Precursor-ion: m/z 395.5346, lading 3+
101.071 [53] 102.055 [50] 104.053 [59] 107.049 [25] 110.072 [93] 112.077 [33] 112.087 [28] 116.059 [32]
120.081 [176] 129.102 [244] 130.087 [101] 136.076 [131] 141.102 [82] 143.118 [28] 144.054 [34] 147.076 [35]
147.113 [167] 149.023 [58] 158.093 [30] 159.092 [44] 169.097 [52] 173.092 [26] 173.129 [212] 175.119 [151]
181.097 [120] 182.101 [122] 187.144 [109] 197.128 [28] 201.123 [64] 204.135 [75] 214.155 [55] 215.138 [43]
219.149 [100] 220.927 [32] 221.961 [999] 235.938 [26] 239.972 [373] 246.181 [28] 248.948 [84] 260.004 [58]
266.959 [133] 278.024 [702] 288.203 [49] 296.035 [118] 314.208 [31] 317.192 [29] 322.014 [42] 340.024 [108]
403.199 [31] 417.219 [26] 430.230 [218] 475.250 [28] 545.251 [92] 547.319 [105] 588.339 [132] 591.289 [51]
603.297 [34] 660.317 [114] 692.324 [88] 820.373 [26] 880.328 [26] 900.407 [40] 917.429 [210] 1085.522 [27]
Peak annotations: {"101.071": "immonium Q", "110.072": "immonium H", "129.102": "y1-H2O", "130.087": "y1-NH3", "136.076": "immonium Y", "147.113": "y1", "197.128": "b2", "820.373": "y6", "900.407": "y7-NH3", "917.429": "y7", "1085.522": "y9"}
What it could be:
1. VPAPC[Propionamide]QYAHK	less likely
Precursor neutral mass: 1183.582 Da

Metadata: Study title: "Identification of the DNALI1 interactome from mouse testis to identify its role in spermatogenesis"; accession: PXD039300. The sample was sourced from Mus musculus. Anti-DNALI1 immunoprecipitation from mouse testis was analysed by LC-MS/MS to identify DNALI1-interacting proteins during spermatogenesis. Testis from Dnali1 knockout mice served as the negative control for the wild-type pull-down. The sample: material: testis; genotype: wild type; treatment: anti-DNALI1 immunoprecipitation; extract: anti-DNALI1 immunoprecipitate; method: Orbitrap Fusion HCD DDA. Enzymatic digestion was performed using trypsin. Processing: isotope clusters collapsed and converted to charge 1; other peaks left as measured.